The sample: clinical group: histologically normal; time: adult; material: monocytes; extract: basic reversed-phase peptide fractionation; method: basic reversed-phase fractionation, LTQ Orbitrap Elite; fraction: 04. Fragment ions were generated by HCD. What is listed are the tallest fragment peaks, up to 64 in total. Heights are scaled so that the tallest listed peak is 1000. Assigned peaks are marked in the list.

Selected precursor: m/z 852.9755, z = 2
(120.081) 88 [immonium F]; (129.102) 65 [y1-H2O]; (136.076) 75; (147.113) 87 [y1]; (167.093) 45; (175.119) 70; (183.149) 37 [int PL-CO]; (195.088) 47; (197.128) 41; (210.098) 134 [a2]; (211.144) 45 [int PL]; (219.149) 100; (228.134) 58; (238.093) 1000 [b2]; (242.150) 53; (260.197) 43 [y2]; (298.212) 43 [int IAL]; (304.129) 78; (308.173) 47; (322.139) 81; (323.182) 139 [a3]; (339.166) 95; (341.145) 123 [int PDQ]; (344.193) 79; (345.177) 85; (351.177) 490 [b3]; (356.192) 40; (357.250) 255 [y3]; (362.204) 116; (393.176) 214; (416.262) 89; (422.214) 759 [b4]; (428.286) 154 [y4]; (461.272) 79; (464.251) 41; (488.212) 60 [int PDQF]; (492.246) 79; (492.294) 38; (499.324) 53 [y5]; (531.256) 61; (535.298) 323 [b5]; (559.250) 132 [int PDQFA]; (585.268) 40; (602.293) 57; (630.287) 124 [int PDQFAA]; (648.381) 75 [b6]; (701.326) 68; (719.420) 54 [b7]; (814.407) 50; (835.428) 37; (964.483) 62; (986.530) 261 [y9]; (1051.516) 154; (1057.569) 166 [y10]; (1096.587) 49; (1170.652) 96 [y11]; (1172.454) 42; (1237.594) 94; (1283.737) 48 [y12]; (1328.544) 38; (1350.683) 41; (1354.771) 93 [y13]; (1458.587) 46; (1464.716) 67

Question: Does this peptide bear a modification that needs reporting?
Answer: Yes. The peptide carries the following: carbamylation on the N-terminus.

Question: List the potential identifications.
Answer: [Carbamyl]-GHIALLAPDQFAAPLK
Posterior probability: 99%